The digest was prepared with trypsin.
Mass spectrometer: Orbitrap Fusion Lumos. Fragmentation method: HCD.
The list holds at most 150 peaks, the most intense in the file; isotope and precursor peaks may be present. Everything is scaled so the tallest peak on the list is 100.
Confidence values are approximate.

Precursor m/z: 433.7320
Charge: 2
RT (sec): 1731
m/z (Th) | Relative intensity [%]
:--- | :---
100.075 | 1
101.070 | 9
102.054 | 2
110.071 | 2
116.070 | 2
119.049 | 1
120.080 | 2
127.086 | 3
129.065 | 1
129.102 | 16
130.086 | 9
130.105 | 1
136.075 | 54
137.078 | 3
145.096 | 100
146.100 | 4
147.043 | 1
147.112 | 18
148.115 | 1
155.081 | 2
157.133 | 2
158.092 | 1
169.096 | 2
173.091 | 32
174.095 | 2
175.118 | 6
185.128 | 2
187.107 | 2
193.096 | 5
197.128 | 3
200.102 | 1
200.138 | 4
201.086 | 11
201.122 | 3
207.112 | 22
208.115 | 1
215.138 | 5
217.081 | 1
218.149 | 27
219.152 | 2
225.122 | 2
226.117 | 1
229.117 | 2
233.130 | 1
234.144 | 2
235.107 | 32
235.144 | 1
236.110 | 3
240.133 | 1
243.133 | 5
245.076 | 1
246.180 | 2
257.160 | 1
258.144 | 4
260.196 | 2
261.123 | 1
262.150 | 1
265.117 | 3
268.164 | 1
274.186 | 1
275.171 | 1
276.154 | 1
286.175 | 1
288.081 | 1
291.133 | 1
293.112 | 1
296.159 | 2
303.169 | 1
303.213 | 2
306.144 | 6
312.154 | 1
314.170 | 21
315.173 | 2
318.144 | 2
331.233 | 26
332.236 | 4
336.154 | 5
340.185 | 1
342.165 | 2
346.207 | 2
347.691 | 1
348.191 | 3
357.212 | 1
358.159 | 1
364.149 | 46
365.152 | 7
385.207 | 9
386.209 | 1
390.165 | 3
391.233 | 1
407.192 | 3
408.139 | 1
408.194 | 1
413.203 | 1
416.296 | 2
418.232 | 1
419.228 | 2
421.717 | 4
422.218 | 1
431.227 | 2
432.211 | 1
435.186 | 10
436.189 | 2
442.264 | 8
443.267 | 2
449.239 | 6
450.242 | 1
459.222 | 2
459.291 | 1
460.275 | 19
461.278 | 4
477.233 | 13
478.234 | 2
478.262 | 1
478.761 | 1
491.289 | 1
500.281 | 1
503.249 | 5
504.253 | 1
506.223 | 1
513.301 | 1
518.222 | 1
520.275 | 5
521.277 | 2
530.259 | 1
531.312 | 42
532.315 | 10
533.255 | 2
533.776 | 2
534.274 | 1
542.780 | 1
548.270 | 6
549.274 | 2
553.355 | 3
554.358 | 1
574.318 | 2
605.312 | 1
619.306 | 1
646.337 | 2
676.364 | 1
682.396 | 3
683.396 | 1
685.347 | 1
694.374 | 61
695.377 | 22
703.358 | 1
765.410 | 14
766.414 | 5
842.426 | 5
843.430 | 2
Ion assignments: [(102.054, "imm. E"), (129.102, "y1-H2O"), (130.086, "y1-NH3"), (130.105, "y1-H2O iso1"), (136.075, "imm. Y"), (137.078, "imm. Y iso1"), (145.096, "a2"), (146.100, "a2 iso1"), (147.112, "y1"), (148.115, "y1 iso1"), (155.081, "b2-H2O"), (157.133, "int LA-CO"), (173.091, "b2"), (174.095, "b2 iso1"), (185.128, "int LA"), (200.138, "y2-H2O"), (201.086, "int AE"), (201.122, "y2-NH3"), (207.112, "int AY-CO"), (208.115, "int AY-CO iso1"), (215.138, "int EL-CO"), (218.149, "y2"), (219.152, "y2 iso1"), (225.122, "int EL-H2O"), (235.107, "int AY"), (236.110, "int AY iso1"), (243.133, "int EL"), (296.159, "int AEL-H2O"), (306.144, "int AYA"), (314.170, "int AEL"), (315.173, "int AEL iso1"), (318.144, "b3-H2O"), (331.233, "y3"), (332.236, "y3 iso1"), (336.154, "b3"), (347.691, "y6^2"), (364.149, "int YAE"), (365.152, "int YAE iso1"), (385.207, "int AELA"), (386.209, "int AELA iso1"), (407.192, "b4"), (408.194, "b4 iso1"), (435.186, "int AYAE"), (436.189, "int AYAE iso1"), (442.264, "y4-H2O"), (443.267, "y4-H2O iso1"), (460.275, "y4"), (461.278, "y4 iso1"), (477.233, "int YAEL"), (478.234, "int YAEL iso1"), (513.301, "y5-H2O"), (518.222, "b5-H2O"), (531.312, "y5"), (532.315, "y5 iso1"), (676.364, "y6-H2O"), (694.374, "y6"), (695.377, "y6 iso1"), (765.410, "y7"), (766.414, "y7 iso1")]
Sequence: TAYAELAK 99%
PTMs: none; Chemical formula: C39H63N9O13; Mass error: -5.9 ppm; Matched intensity: 80%; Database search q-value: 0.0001; Order taken from the database: none